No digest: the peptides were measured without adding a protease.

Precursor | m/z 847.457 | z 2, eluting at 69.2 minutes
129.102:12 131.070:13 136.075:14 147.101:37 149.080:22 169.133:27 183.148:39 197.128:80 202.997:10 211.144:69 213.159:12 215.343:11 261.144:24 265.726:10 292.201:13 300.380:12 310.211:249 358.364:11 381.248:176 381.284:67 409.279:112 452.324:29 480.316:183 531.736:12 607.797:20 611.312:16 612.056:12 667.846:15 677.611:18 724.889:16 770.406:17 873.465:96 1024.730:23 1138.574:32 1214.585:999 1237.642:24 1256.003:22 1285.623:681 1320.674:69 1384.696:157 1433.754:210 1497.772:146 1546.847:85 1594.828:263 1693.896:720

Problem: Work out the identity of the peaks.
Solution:
mz,ion
261.144,y2 +IE
873.465,y7
1214.585,y10 +PED
607.797,y10²⁺
1285.623,y11 +A
1384.696,y12 +V
1497.772,y13 +L
1594.828,y14 +P
197.128,b2 +VP
310.211,b3 +L
409.279,b4 +V
480.316,b5 +A
1320.674,b12
1433.754,b13 +I
1546.847,b14 +I
292.201,b3-H2O
169.133,a2
381.284,a4
452.324,a5
1693.896,prec
183.148,PL-CO internal
211.144,PL internal
213.159,LV internal
381.248,PLVA internal
611.312,PEDLR internal

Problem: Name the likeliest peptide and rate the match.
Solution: VPLVAPEDLRDDIIE
Certainty: near certain, 99%

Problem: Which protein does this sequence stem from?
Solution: Protein arginine N-methyltransferase 5 (PRMT5, A7YW45), residues 155 to 169.